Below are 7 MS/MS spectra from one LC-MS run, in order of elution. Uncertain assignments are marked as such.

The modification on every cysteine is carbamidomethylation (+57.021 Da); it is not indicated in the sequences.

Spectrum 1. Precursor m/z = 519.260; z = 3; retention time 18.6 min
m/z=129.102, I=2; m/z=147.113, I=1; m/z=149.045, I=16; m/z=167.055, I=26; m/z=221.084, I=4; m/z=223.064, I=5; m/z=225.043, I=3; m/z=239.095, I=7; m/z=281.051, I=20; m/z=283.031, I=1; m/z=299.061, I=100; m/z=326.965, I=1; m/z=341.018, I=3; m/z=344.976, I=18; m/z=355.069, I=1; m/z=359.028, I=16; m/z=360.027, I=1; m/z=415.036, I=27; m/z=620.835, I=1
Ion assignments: y1 +K 147.11; y1-H2O 129.10
Candidate: NHSQRPATEQLM[Oxidation]K
Assignment confidence: 60%
Neutral mass: 1554.758 Da

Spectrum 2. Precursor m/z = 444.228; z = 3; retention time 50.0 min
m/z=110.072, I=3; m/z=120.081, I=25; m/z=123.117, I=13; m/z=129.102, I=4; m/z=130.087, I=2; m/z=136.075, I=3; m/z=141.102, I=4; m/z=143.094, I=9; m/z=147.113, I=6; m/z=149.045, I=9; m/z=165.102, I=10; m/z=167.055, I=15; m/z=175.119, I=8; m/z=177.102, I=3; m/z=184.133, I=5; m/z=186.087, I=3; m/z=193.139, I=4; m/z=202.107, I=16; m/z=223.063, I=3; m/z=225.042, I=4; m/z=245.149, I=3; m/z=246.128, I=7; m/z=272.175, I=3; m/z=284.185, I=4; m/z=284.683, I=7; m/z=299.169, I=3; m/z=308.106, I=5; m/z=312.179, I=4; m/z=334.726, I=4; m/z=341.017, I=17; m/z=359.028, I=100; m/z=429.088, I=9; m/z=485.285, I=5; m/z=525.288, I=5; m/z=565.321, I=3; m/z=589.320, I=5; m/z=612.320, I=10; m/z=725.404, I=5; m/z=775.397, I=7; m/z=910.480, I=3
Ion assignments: y1 +R 175.12; y2 +H 312.18; y4 +NV 525.29; y5 +S 612.32; y6 +L 725.40; y8 +GQ 910.48; b2 +FC 308.11; imm. H 110.07; imm. F 120.08
Candidate: FCLGQLSNVHR
Assignment confidence: 99%
Taxon: Mus musculus
Neutral mass: 1329.662 Da

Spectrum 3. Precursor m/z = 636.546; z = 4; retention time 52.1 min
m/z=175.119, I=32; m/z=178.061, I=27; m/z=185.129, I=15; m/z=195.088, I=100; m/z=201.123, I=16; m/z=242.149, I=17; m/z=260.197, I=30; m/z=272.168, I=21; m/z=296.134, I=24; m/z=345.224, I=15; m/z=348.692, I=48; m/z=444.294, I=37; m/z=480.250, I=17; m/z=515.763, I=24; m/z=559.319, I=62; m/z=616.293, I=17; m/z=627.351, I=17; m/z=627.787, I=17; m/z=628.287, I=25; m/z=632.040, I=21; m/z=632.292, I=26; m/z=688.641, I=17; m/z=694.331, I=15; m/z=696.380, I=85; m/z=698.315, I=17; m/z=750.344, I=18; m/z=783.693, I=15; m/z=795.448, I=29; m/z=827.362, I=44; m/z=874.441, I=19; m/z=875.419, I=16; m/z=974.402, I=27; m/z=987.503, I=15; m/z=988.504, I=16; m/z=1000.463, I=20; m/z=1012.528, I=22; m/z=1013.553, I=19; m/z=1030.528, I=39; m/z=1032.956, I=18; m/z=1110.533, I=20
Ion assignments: y1 +R 175.12; y3 +LG 345.22; y4 +V 444.29; y5 +D 559.32; y6 +H 696.38; y6^2 348.69; y7 +V 795.45; y17^3 688.64; y20^3 +TAI 783.69; b2 +GH 195.09; b3 +T 296.13; y13-NH3^2 750.34; precursor-H2O^4 632.04; precursor-NH3^4 632.29; int AI 185.13; int IS 201.12
Candidate: GHTAISYCHETM[Oxidation]TGWVHDVLGR
Assignment confidence: 90%
Taxon: Mus musculus
Neutral mass: 2542.155 Da

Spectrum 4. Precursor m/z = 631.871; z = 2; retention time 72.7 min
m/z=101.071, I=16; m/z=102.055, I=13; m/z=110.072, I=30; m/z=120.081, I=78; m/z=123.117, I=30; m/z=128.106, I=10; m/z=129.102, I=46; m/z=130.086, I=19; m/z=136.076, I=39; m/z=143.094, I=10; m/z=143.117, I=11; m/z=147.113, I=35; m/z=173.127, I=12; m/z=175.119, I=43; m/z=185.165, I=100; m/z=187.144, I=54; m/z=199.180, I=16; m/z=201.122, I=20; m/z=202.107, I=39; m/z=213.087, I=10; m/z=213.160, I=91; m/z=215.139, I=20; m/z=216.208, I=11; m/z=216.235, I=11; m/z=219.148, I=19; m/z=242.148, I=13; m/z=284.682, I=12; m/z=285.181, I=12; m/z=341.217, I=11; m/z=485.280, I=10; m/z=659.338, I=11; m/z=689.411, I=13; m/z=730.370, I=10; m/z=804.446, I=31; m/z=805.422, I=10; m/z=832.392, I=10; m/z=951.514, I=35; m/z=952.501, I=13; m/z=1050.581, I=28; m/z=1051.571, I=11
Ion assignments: y1 +K 147.11; y7 804.45; y8 +F 951.51; y9 +V 1050.58; b2 +LV 213.16; y1-H2O 129.10; y1-NH3 130.09; a2 185.17; int TL-CO 187.14; int TL 215.14; int LQ 242.15; int LQV 341.22; imm. Q 101.07; imm. F 120.08
Candidate: LVVFDTTLQVK
Assignment confidence: 99%
Taxon: Mus musculus
Neutral mass: 1261.727 Da

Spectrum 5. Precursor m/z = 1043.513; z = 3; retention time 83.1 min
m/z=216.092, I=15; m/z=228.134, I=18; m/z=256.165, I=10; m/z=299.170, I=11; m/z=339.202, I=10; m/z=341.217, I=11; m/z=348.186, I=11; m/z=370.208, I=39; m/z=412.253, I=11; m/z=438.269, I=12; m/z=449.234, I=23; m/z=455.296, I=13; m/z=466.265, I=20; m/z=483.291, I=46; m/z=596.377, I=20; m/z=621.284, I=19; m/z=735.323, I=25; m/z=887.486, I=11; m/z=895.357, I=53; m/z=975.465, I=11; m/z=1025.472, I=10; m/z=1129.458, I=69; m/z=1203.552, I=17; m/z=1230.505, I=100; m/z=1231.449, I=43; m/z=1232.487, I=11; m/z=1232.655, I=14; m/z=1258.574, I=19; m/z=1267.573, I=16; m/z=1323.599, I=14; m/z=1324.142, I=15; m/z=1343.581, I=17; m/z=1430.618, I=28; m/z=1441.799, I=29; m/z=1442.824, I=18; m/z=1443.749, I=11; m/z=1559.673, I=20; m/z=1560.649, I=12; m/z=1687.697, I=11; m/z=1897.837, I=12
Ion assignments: y3 +NSK 348.19; y4 +T 449.23; y6 +GD 621.28; y7 +N 735.32; y8 +C 895.36; y10 +SF 1129.46; y11 +T 1230.51; y12 +L 1343.58; y13 +S 1430.62; y14 +E 1559.67; y15 +Q 1687.70; y17 +PI 1897.84; y23^2 1323.60; b3 +AAI 256.17; b4 +N 370.21; b5 +L 483.29; b6 +I 596.38; b8 +QY 887.49; b13 1441.80; y22-NH3^2 1258.57; b5-NH3 466.27; a5 455.30; int IN 228.13; int AIN 299.17; int PIQ 339.20; int INL 341.22; int AINL 412.25
Candidate: AAINLIQYTKDPIQESLTSFCNGDTNSK
Assignment confidence: 99%
Taxon: Mus musculus
Neutral mass: 3127.517 Da

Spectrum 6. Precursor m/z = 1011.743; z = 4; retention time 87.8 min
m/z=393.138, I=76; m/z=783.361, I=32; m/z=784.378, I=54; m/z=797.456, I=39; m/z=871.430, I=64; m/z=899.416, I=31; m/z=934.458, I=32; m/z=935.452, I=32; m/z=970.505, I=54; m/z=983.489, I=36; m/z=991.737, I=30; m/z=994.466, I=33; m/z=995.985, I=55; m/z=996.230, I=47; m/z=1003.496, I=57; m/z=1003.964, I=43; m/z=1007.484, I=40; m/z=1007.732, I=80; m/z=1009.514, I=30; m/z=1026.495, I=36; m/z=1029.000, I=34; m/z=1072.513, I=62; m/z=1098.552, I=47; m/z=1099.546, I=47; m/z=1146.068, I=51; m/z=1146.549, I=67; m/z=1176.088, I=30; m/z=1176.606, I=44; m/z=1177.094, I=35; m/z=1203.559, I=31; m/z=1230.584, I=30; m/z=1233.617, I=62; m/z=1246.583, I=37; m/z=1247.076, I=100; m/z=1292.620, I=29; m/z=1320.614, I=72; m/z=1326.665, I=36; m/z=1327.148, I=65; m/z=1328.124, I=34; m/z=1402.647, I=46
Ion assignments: y7 871.43; y8 +V 970.51; y9 +Q 1098.55; y17^2 1009.51; y19^2 +FW 1176.09; y20^2 +D 1233.62; y21^2 +W 1326.67; b8 934.46; b10 +PD 1146.55; b22^3 899.42; precursor-NH3^4 1007.48; precursor-NH3^4 M+1 1007.73; y9 M+1 1099.55
Candidate: NPQTHLKDPDM[Oxidation]VWDFWSLRPESLHQVSFLFSDR
Assignment confidence: 90%
Neutral mass: 4042.943 Da

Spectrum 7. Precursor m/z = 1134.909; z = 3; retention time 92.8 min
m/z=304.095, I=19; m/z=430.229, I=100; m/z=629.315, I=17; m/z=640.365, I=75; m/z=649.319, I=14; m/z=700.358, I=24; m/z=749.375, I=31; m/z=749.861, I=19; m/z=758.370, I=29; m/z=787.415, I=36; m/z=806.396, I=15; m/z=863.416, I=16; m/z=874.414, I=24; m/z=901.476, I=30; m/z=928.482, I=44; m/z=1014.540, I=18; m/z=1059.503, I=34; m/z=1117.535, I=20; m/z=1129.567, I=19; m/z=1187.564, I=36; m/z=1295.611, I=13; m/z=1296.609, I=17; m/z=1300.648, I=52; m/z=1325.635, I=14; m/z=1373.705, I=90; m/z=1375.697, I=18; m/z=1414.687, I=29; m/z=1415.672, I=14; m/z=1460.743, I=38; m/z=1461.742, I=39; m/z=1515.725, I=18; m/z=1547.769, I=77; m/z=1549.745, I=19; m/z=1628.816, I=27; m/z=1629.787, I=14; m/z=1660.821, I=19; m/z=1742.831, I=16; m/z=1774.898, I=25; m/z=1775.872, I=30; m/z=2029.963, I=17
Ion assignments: y4 430.23; y6 +PL 640.37; y8 +NF 901.48; y12 1373.71; y13 +S 1460.74; y14 +S 1547.77; y16 +NL 1774.90; b5 629.32; b6 +A 700.36; b8 +SS 874.41; b10 +GQ 1059.50; b11 +Q 1187.56; b12 +L 1300.65; b13 +N 1414.69; b14 +T 1515.73; b14^2 758.37; b15 +L 1628.82; b17^2 +NL 928.48; b14-H2O^2 749.38; b14-NH3^2 749.86; b15-NH3^2 806.40; b16-NH3^2 863.42; y13 M+1 1461.74
Candidate: RLETEASSGQQLNTLNLSSPFDLNFPLPGEK
Assignment confidence: 99%
Taxon: Mus musculus
Neutral mass: 3401.705 Da

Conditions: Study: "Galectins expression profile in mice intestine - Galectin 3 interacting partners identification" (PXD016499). Sample: Mus musculus. Recorded for this sample: strain: C57BL/6; material: jejunum enterocytes. The peptides result from digestion with trypsin. Fragmentation was carried out by HCD.